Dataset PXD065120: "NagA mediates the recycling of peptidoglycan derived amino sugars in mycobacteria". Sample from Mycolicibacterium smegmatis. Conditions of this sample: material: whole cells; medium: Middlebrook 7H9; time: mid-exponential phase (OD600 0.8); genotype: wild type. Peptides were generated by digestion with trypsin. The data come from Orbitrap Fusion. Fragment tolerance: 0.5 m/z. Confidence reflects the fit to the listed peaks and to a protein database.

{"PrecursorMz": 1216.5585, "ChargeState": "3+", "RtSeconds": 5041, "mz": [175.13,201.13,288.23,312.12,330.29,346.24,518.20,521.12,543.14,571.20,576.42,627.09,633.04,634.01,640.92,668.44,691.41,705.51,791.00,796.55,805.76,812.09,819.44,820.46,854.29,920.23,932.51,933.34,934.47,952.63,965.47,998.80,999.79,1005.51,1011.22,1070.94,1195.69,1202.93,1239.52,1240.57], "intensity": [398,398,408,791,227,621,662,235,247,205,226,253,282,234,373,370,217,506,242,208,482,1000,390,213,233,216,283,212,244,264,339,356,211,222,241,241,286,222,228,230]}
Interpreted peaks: 175.13 y1+, 346.24 y3+, 518.20 y5+, 819.44 y7+, 932.51 y8+, 1239.52 y11+, 952.63 b8+, 576.42 b10++, 640.92 b11++, 705.51 b12++, 854.29 b15++, 934.47 b8-H2O+, 1005.51 b9-H2O+, 805.76 b14++ or y15++, 820.46 y7+ 13C, 933.34 y8+ 13C
Candidate: AHVFHSWSAQEEISPMTVTAAQGSYLWDGDGNR
Reliability: 90%
PTMs: none; Molecular formula: C160H231N45O52S; Calculated mass: 3646.6535 Da; Error: +0.0 ppm; Explained intensity: 42%; Protein: Adenosylmethionine--8-amino-7-oxononanoate transaminase (MSMEG_2450, A0QV52); Protein's organism: Mycolicibacterium smegmatis; Order taken from the database: A1-S8, A9-Q10, I13-P15, M16-Q22, G23-Y25, W27-D28, G29-D30, G31-N32